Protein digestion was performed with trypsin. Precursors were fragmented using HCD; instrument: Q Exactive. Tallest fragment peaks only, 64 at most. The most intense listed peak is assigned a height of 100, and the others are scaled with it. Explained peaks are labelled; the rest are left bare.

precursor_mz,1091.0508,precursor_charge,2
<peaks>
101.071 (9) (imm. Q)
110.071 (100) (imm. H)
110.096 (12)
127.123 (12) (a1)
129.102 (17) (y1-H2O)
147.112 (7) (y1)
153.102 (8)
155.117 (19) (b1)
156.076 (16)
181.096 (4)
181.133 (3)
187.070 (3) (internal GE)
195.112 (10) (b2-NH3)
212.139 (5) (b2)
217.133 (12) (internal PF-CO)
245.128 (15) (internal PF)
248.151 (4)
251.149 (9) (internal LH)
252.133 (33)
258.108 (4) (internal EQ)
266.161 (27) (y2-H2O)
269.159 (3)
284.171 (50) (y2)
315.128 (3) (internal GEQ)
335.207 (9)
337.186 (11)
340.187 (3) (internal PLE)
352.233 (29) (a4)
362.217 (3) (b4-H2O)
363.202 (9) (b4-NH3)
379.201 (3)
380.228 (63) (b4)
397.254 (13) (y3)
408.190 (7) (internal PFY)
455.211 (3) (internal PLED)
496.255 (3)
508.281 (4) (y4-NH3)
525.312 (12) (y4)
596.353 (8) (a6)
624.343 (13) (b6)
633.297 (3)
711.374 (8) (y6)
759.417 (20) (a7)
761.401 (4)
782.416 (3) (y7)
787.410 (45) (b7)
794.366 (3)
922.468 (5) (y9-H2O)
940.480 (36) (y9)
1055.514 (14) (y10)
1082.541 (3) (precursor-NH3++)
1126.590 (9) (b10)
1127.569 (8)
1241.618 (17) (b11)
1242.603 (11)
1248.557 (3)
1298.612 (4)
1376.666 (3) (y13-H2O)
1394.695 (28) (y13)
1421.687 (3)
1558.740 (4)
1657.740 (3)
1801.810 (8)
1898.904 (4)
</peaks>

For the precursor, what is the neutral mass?
2180.087 Da. Working: subtract the proton mass 1.00728 from the m/z, then multiply by 2.

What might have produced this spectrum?
[Delta:H(2)C(2)]-KGPAPFYPLEDGTAGEQLHK (confidence 0.85)